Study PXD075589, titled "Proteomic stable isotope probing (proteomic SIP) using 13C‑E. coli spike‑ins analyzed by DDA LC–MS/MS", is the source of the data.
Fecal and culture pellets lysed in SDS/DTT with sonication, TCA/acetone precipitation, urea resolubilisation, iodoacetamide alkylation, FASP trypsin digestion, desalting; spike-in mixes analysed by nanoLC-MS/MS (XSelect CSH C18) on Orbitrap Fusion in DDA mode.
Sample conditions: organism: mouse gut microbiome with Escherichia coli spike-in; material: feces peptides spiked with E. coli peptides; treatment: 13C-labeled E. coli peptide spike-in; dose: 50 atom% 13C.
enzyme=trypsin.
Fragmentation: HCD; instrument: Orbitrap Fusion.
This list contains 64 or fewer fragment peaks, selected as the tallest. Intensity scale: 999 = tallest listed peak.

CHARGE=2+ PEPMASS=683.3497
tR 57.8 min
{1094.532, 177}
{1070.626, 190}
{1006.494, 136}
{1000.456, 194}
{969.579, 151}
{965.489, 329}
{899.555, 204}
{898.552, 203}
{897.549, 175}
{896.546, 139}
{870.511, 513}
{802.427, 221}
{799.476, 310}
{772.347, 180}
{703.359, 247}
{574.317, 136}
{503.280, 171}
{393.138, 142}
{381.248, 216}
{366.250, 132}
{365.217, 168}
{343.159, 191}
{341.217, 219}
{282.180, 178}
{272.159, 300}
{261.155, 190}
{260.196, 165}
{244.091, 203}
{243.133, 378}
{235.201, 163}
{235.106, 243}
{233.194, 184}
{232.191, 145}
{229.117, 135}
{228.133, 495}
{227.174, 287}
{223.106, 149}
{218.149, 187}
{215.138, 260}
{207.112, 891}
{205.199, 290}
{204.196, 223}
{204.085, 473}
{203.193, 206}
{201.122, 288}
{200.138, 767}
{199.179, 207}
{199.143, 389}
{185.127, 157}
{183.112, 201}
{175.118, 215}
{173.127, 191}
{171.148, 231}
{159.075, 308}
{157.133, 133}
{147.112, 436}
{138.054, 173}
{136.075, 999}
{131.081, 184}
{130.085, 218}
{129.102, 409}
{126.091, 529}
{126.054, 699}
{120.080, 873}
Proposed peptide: SALEYVEALENK
Estimated confidence: firm, 99%
Next best: none in contention
Modified residues: none | Molecular formula: C60H96N14O22 | Theoretical neutral mass: 1364.6824 Da | Precursor error: +1.8 ppm | Bond coverage: 9 of 11 | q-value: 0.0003 | Neutral mass: 1364.685 Da | Order taken from the database: S1-A2, L9-E10
Peak annotations: 129.102 is y1-H2O, 130.085 is y1-NH3, 131.081 is a2, 136.075 is imm(Y), 147.112 is y1, 159.075 is b2, 261.155 is y2, 272.159 is b3, 503.280 is y4, 574.317 is y5, 703.359 is y6, 802.427 is y7, 965.489 is y8, 1094.532 is y9